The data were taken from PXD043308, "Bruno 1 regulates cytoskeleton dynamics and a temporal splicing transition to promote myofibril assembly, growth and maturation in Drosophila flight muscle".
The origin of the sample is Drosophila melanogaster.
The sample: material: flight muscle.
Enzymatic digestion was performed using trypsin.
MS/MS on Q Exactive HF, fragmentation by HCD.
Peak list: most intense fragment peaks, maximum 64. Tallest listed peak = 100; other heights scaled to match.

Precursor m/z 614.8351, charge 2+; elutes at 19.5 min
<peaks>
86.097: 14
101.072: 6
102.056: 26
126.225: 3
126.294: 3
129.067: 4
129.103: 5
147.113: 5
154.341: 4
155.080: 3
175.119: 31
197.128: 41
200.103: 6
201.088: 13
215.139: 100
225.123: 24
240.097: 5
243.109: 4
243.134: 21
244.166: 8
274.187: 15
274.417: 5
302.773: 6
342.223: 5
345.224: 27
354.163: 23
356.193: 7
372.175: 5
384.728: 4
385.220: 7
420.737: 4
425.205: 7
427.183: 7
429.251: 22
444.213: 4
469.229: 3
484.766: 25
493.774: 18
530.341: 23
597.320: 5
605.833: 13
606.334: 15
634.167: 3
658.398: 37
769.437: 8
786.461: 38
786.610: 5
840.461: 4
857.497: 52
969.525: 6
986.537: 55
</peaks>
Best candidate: EIEAQQK[Carbamidomethyl]AVR, probability 0.90
Modifications: carbamidomethylation on K7
Explained intensity: 81%
Source protein: ATP synthase F(0) complex subunit e, mitochondrial (ATPsynE, O77134)
Location: 43-52
Observed mass: 1227.656 Da
Interpreted peaks:
imm. L/I 86.097
imm. Q 101.072
a1+ 102.056
y1+ 175.119
internal AQ 200.103
internal EA 201.088
a2+ 215.139
b2-H2O+ 225.123
b2+ 243.134
y2+ 274.187
y3+ 345.224
b3-H2O+ 354.163
b3+ 372.175
y6-NH3++ 385.220
y7-NH3++ 420.737
b4-H2O+ 425.205
y7++ 429.251
y8-H2O++ 484.766
y8++ 493.774
y4+ 530.341
parent-H2O++ 605.833
parent-H2O++ iso1 606.334
y5+ 658.398
y6-NH3+ 769.437
y6+ 786.461
y7-NH3+ 840.461
y7+ 857.497
y8+ 986.537